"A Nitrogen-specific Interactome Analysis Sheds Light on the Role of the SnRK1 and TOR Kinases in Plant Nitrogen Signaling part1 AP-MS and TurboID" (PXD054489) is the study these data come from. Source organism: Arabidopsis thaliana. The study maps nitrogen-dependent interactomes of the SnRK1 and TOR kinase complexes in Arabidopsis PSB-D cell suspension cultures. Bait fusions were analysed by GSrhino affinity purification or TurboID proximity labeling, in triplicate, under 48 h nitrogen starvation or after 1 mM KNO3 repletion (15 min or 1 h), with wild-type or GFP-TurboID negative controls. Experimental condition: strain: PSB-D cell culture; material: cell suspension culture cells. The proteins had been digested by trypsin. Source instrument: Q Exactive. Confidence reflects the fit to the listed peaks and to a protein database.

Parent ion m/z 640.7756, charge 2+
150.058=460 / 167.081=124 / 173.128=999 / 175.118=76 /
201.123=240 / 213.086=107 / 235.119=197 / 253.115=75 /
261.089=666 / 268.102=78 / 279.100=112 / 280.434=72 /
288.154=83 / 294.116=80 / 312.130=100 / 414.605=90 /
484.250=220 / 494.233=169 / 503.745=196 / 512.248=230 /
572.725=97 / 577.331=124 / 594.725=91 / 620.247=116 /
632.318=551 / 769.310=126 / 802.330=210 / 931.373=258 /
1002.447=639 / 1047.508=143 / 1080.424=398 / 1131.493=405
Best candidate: TVSSHPTYEEM
P(correct): 99%
Mods: none
Molecular formula: C54H81N13O21S
Calculated mass: 1279.5391 Da
Explained intensity: 68%
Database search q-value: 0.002
Observed mass: 1279.537 Da
Termini: one end was not made by the enzyme
Residues the ladder does not order: T1-V2, S4-H5, P6-E9
Peak labels: 150.06 is y(1)+ | 173.13 is a(2)+ | 201.12 is b(2)+ | 235.12 is int. HP | 261.09 is y(2)-H2O+ | 279.10 is y(2)+ | 288.15 is b(3)+ | 294.12 is int. SSH-H2O | 312.13 is int. SSH | 484.25 is a(5)+ | 494.23 is b(5)-H2O+ | 512.25 is b(5)+ | 769.31 is y(6)+ | 1002.45 is b(9)+ | 1080.42 is y(9)+ | 1131.49 is b(10)+